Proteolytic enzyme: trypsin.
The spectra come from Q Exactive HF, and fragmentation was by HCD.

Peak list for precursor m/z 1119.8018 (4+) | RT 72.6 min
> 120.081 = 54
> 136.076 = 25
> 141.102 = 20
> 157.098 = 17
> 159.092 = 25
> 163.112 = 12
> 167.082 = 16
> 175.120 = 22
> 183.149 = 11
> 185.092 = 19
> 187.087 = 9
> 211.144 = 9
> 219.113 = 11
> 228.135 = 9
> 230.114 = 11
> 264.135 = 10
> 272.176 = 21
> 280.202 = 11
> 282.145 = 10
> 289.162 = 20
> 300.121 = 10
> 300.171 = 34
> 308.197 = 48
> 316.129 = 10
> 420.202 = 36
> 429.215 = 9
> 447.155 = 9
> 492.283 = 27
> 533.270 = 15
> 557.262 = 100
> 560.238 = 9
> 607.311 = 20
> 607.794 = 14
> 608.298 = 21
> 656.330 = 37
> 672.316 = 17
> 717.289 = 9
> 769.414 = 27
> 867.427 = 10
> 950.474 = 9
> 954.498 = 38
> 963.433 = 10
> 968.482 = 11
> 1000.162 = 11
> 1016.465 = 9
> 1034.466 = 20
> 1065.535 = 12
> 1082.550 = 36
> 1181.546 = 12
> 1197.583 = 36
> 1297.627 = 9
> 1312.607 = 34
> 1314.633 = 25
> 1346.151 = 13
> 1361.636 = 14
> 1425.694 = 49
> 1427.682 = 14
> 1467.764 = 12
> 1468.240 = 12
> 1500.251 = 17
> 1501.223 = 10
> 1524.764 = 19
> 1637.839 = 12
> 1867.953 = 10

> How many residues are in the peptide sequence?
Residues: 39.

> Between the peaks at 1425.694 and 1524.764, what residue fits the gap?
The interval measures 99.070 and matches valine (V), residue mass 99.068.

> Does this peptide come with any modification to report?
Yes. Modification entry: oxidation on M20.

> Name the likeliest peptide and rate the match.
LWESMSTQAFLPSPPLPSDM[+15.9949]LTYTELVLDDQGQLVHMNR
Posterior probability: 99%

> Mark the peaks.
| m/z | ion |
|---|---|
| 120.081 | immonium F |
| 136.076 | immonium Y |
| 157.098 | PS-CO internal |
| 159.092 | immonium W |
| 167.082 | PS-H2O internal |
| 175.120 | y1 |
| 183.149 | LP-CO internal |
| 185.092 | PS internal |
| 211.144 | LP internal |
| 219.113 | AF internal |
| 230.114 | TQ internal |
| 264.135 | PSP-H2O internal |
| 272.176 | a2 |
| 282.145 | PSP internal |
| 289.162 | y2 |
| 300.121 | PSD internal |
| 300.171 | b2 |
| 308.197 | PPL internal |
| 316.129 | WE internal |
| 420.202 | y3 |
| 429.215 | b3 |
| 447.155 | PSDM[+15.9949] internal |
| 492.283 | PSPPL internal |
| 533.270 | y9-NH3(2+) |
| 557.262 | y4 |
| 560.238 | PSDM[+15.9949]L internal |
| 607.311 | PPLPSD internal |
| 656.330 | y5 |
| 769.414 | y6 |
| 954.498 | y8 |
| 963.433 | b8 |
| 1000.162 | y26(3+) |
| 1016.465 | b9-H2O |
| 1034.466 | b9 |
| 1065.535 | y9-NH3 |
| 1082.550 | y9 |
| 1181.546 | b10 |
| 1197.583 | y10 |
| 1297.627 | y22(2+) |
| 1312.607 | y11 |
| 1346.151 | y23(2+) |
| 1425.694 | y12 |
| 1524.764 | y13 |
| 1637.839 | y14 |
| 1867.953 | y16 |

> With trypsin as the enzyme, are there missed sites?
No, none.

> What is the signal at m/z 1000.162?
m/z 1000.162 is identified as y26(3+), representing the last 26 residues (PPLPSDMLTYTELVLDDQGQLVHMNR), charge 3+.

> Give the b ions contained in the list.
b2, b3, b8, b9 and b10.

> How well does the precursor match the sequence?
Since the calculated m/z is 1119.7945, the error works out to +6.6 ppm.